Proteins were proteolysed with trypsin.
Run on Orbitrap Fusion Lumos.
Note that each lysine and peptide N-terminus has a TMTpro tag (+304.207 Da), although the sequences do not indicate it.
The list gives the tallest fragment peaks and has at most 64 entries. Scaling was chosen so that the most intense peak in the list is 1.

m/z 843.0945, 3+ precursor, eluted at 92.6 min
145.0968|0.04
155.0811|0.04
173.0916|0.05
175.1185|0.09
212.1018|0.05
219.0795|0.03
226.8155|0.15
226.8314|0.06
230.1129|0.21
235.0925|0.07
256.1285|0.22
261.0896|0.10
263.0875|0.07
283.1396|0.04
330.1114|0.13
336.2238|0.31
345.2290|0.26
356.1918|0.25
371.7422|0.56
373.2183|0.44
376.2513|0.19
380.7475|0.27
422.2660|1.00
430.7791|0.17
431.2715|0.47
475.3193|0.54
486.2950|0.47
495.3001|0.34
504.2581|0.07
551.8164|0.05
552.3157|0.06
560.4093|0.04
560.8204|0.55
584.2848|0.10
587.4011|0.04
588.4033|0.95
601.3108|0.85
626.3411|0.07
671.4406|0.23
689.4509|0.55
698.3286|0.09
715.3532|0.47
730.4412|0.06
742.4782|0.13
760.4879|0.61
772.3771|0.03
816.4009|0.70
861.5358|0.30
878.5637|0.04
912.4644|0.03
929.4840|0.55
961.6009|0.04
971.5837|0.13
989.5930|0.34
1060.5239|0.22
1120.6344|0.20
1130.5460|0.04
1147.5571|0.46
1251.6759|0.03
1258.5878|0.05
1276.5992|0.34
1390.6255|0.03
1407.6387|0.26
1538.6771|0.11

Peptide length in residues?
20 residues long.

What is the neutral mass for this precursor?
2526.262 Da, obtained as 3 × (m/z − 1.00728).

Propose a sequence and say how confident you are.
AVITATQMMESMITNPMPTR (99%)

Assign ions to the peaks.
145.0968 TA-CO internal, 155.0811 TA-H2O internal, 173.0916 TA internal, 175.1185 y1, 212.1018 NP internal, 219.0795 SM internal, 230.1129 TQ internal, 235.0925 MM-CO internal, 261.0896 ME internal, 263.0875 MM internal, 356.1918 y3-NH3, 373.2183 y3, 376.2513 b1, 475.3193 b2, 504.2581 y4, 560.4093 a3, 584.2848 y5-NH3, 588.4033 b3, 601.3108 y5, 671.4406 b4-H2O, 689.4509 b4, 698.3286 y6-NH3, 715.3532 y6, 742.4782 b5-H2O, 760.4879 b5, 816.4009 y7, 861.5358 b6, 912.4644 y8-NH3, 929.4840 y8, 961.6009 a7, 971.5837 b7-H2O, 989.5930 b7, 1060.5239 y9, 1120.6344 b8, 1147.5571 y10, 1251.6759 b9, 1258.5878 y11-H2O, 1276.5992 y11, 1390.6255 y12-NH3, 1407.6387 y12, 1538.6771 y13

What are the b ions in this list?
b1, b2, b3, b4, b5, b6, b7, b8 and b9.

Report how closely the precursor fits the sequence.
The theoretical value, m/z 843.0952, yields a relative error of -0.9 ppm.

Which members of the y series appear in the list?
y1, y3, y4, y5, y6, y7, y8, y9, y10, y11, y12 and y13.

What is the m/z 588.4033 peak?
The peak at m/z 588.4033 belongs to b3, i.e. the first 3 residues (AVI), charge 1+.